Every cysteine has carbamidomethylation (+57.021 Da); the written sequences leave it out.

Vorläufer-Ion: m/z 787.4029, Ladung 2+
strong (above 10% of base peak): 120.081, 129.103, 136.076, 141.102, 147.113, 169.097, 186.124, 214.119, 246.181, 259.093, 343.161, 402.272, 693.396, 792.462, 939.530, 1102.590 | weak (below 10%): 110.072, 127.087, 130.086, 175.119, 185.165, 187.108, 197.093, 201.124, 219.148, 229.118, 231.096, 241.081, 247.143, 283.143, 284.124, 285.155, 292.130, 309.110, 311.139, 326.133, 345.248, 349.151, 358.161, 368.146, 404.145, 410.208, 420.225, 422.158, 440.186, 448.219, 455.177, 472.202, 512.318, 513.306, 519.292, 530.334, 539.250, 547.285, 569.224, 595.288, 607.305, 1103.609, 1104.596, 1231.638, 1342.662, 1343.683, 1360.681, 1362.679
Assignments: y(1) +K at 147.113 | y(2) +V at 246.181 | y(3) +V at 345.248 | y(4) +G at 402.272 | y(5) +Q at 530.334 | y(6) +Y at 693.396 | y(7) +V at 792.462 | y(8) +F at 939.530 | y(9) +Y at 1102.590 | y(10) +E at 1231.638 | y(11) +E at 1360.681 | b(2) +NV at 214.119 | b(3) +E at 343.161 | b(4) +E at 472.202 | y(1)-H2O at 129.103 | y(1)-NH3 at 130.086 | y(5)-NH3 at 513.306 | y(11)-H2O at 1342.662 | b(2)-NH3 at 197.093 | b(3)-NH3 at 326.133 | b(4)-NH3 at 455.177 | a(2) at 186.124 | internal VE-CO at 201.124 | internal FV-CO at 219.148 | internal VE at 229.118 | internal EE-CO at 231.096 | internal EE-H2O at 241.081 | internal FV at 247.143 | internal EE at 259.093 | internal YF-CO at 283.143 | internal QGV at 285.155 | internal YQ at 292.130 | internal YF at 311.139 | internal YQG at 349.151 | internal VEE at 358.161 | internal EEY-H2O at 404.145 | internal YFV at 410.208 | internal EEY at 422.158 | internal VYQG at 448.219 | internal EYFV at 539.250 | internal EEYF at 569.224 | immonium F at 120.081 | immonium Y at 136.076
Interpretation: NVEEYFVYQGVVK
Assignment confidence: 0.90
Theoretical neutral mass: 1572.7824 Da | Protein match: galactosylceramidase (DPMN_165280, A0A9D4IUG5) | Location: 423-435 | Species: Dreissena polymorpha | Neutral mass: 1572.791 Da

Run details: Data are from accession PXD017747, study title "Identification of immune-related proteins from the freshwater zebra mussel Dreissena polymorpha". The biological material was derived from Dreissena polymorpha. Peptides were generated by digestion with trypsin. MS/MS acquired on Q Exactive HF.